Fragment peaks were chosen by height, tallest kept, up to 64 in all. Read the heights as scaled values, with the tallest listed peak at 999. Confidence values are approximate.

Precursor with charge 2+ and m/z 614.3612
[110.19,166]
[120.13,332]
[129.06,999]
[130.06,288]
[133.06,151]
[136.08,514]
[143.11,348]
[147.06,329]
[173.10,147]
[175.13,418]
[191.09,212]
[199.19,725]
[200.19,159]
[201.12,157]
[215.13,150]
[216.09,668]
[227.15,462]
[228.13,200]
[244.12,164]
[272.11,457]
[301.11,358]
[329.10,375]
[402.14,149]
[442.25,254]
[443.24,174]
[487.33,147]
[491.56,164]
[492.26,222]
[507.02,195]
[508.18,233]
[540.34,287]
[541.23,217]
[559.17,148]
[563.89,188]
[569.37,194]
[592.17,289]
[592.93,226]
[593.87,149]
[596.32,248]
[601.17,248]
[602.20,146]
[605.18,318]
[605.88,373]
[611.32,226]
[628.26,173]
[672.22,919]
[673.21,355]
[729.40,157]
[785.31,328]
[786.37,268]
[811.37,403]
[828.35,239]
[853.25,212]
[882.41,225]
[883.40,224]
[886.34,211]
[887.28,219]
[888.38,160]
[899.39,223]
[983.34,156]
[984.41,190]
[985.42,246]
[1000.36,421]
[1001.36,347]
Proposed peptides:
* TNLASISLRPR (near certain)
Chemical formula: C52H94N18O16 | Precursor error: -1.4 ppm | Bonds covered: 8 of 10 | Protein: ubiquitinyl hydrolase 1 (Usp10, Q9W0L7) | Location: 1100-1110 | Organism: Drosophila melanogaster | Measured neutral mass: 1226.708 Da
Peak assignments: 175.13: y1, 272.11: y2, 628.26: y5, 828.35: y7, 899.39: y8, 507.02: y9^2, 563.89: y10^2, 216.09: b2, 329.10: b3, 487.33: b5, 611.32: y5-NH3, 301.11: a3, 605.18: parent-H2O^2

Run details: The study covers Drosophila melanogaster and Homo sapiens. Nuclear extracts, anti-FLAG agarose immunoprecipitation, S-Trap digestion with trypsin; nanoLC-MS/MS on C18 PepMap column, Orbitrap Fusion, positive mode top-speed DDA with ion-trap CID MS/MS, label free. Proteins were digested with trypsin. Acquisition was done on Orbitrap Fusion. Low-resolution MS/MS; allow 0.5 m/z on fragment masses.